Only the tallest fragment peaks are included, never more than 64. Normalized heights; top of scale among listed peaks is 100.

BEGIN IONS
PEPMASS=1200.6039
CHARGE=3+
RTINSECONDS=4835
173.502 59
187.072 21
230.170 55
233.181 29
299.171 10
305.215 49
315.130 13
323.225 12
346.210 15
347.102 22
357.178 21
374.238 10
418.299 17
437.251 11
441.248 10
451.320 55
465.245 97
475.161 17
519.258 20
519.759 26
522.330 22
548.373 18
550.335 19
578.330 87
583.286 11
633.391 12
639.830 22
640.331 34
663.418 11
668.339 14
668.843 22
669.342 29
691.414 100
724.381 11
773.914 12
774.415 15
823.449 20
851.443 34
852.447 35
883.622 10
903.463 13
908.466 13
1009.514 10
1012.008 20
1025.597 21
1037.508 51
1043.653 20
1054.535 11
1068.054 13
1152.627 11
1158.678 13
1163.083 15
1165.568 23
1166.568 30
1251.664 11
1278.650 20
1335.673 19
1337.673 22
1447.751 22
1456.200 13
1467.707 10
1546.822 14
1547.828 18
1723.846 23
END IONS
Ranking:
1) [TMTpro]-C[Carbamidomethyl]ILC[Carbamidomethyl]GEQLGMLGSAC[Carbamidomethyl]VVC[Carbamidomethyl]EDC[Carbamidomethyl]K[TMTpro]K[TMTpro] [0.99]
Modifications: a TMTpro tag on the N-terminus, carbamidomethylation on C1, carbamidomethylation on C4, carbamidomethylation on C15, carbamidomethylation on C18, carbamidomethylation on C21, a TMTpro tag on K22 and a TMTpro tag on K23
Formula: C131[13C]21H258N34[15N]6O46S6
Precursor error: -0.9 ppm
Bonds covered: 18 of 22
Species: Rattus norvegicus
Neutral mass: 3598.790 Da
Assigned peaks:
187.072,int. GE
299.171,int. QLG
305.215,tag ion
315.130,int. GEQ
347.102,int. C[Carbamidomethyl]GE
437.251,a1
451.320,y1
465.245,b1
475.161,int. C[Carbamidomethyl]GEQ
522.330,y3++
550.335,a2
578.330,b2
663.418,a3
691.414,b3
724.381,y6++
773.914,y7++
774.415,y7++ isotope
823.449,y8++
851.443,b4
852.447,b4 isotope
883.622,y2
903.463,y9++
908.466,b5
1009.514,a6
1037.508,b6
1043.653,y3
1158.678,y4
1165.568,b7
1166.568,b7 isotope
1278.650,b8
1335.673,b9
1337.673,y18-H2O++
1447.751,y6
1546.822,y7
1547.828,y7 isotope
1723.846,b13

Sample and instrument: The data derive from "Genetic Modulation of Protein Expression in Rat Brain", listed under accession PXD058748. The sample material stems from Rattus norvegicus. The sample: material: whole brain. Digestion was done with trypsin. Spectra were recorded on Orbitrap Fusion using HCD fragmentation.